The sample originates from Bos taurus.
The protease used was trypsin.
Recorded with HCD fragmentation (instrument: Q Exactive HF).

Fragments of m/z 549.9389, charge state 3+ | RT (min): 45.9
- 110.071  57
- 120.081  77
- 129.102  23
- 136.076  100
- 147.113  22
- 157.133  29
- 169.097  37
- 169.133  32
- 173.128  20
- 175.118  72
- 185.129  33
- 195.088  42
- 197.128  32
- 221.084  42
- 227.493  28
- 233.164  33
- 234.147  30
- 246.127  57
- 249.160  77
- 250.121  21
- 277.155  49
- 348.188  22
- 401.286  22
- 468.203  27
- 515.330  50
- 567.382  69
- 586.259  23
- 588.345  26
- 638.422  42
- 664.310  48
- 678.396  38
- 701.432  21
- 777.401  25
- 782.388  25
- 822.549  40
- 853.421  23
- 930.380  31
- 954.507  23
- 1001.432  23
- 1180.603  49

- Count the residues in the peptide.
  Number of residues: 13.

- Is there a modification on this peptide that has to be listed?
  Yes. What should be reported: carbamidomethylation on C1.

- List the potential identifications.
  - C(+57.02)LGHPEEFYNLLR - 0.99

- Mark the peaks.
  110.07 is immonium H; 120.08 is immonium F; 136.08 is immonium Y; 175.12 is y1; 246.13 is a2; 401.29 is y3; 468.20 is b4; 515.33 is y4; 678.40 is y5; 954.51 is y7; 1180.60 is y9

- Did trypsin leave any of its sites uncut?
  No.

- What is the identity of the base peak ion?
  At m/z 136.076 the ion is immonium Y, which denotes the immonium ion of tyrosine.

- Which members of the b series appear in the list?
  b4.

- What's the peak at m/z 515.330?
  That peak, m/z 515.330, is y4: the last 4 residues (NLLR), charge 1+.